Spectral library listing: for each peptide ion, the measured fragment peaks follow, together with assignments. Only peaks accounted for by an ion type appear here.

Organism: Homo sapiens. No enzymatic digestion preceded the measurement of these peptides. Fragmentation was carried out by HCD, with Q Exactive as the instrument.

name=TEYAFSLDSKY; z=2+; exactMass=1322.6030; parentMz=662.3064
#1 182.081 [53] (y(1))
#2 198.124 [39] (internal SK-H2O)
#3 201.123 [72] (internal SL)
#4 203.103 [903] (a(2))
#5 207.113 [128] (internal YA-CO)
#6 213.087 [39] (b(2)-H2O)
#7 216.134 [215] (internal SK)
#8 219.113 [29] (internal AF)
#9 229.119 [37] (internal LD)
#10 231.098 [999] (b(2))
#11 235.108 [169] (internal YA)
#12 310.176 [118] (y(2))
#13 313.150 [55] (internal DSK-H2O)
#14 316.151 [54] (internal SLD)
#15 331.161 [63] (internal DSK)
#16 376.150 [45] (b(3)-H2O)
#17 382.176 [34] (internal YAF)
#18 394.161 [228] (b(3))
#19 397.208 [178] (y(3))
#20 403.182 [43] (internal SLDS)
#21 447.186 [34] (b(4)-H2O)
#22 463.217 [52] (internal FSLD)
#23 465.197 [97] (b(4))
#24 512.235 [146] (y(4))
#25 625.318 [115] (y(5))
#26 712.351 [288] (y(6))
#27 841.407 [32] (y(7)-H2O)
#28 859.418 [412] (y(7))
#29 912.445 [76] (y(8)-H2O)
#30 930.456 [392] (y(8))
#31 1075.505 [47] (y(9)-H2O)
#32 1093.519 [576] (y(9))
#33 1222.566 [30] (y(10))
//
Confidence: 99%

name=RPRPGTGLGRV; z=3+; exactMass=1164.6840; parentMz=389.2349
#1 205.635 [252] (b(3)++)
#2 237.135 [364] (b(2)-NH3)
#3 254.161 [302] (b(2))
#4 331.208 [196] (y(3))
#5 383.229 [170] (p-H2O+++)
#6 383.560 [640] (p-NH3+++)
#7 393.235 [360] (b(3)-NH3)
#8 446.758 [287] (b(9)++)
#9 501.312 [413] (y(5))
#10 505.298 [999] (y(10)++)
#11 516.296 [224] (b(10)-NH3++)
#12 547.309 [212] (b(5)-NH3)
#13 756.435 [309] (y(8))
//
Confidence: 99%

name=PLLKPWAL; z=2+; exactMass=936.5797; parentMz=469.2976
#1 132.102 [359] (y(1))
#2 159.091 [43] (W immonium)
#3 183.149 [999] (a(2))
#4 203.139 [147] (y(2))
#5 211.144 [444] (b(2))
#6 242.186 [76] (internal LK)
#7 256.144 [94] (internal PW-CO)
#8 258.123 [30] (internal WA)
#9 284.139 [371] (internal PW)
#10 324.231 [106] (b(3))
#11 355.176 [214] (internal PWA)
#12 368.231 [53] (b(6)++)
#13 389.216 [33] (y(3))
#14 403.749 [124] (b(7)++)
#15 412.235 [27] (internal KPW)
#16 452.322 [95] (b(4))
#17 483.271 [64] (internal KPWA)
#18 486.271 [722] (y(4))
#19 614.365 [177] (y(5))
#20 727.449 [342] (y(6))
#21 735.454 [53] (b(6))
#22 806.491 [91] (b(7))
#23 840.533 [221] (y(7))
//
Confidence: 99%

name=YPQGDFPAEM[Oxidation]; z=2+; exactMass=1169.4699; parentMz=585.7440
#1 136.075 [207] (Y immonium)
#2 166.053 [999] (y(1))
#3 233.128 [53] (a(2))
#4 261.124 [58] (b(2))
#5 277.085 [475] (y(2)-H2O)
#6 295.096 [115] (y(2))
#7 298.140 [87] (internal PAE)
#8 398.166 [183] (internal PQGD)
#9 463.184 [142] (y(4))
#10 543.218 [42] (b(5)-H2O)
#11 545.233 [95] (internal PQGDF)
#12 561.230 [101] (b(5))
#13 680.303 [158] (a(6))
#14 708.299 [314] (b(6))
#15 848.393 [58] (a(8))
#16 876.389 [153] (b(8))
#17 977.438 [44] (a(9))
#18 1005.431 [109] (b(9))
//
Confidence: 99%

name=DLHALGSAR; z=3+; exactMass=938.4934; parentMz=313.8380
#1 110.071 [702] (H immonium)
#2 158.092 [130] (y(1)-NH3)
#3 167.098 [182] (y(3)++)
#4 175.119 [436] (y(1))
#5 201.123 [248] (a(2))
#6 246.156 [496] (y(2))
#7 333.188 [444] (y(3))
#8 347.193 [120] (y(7)-H2O++)
#9 356.199 [140] (y(7)++)
#10 366.177 [437] (b(3))
#11 372.199 [245] (y(4)-H2O)
#12 390.209 [999] (y(4))
#13 437.213 [279] (b(4))
#14 574.328 [215] (y(6))
//
Confidence: 99%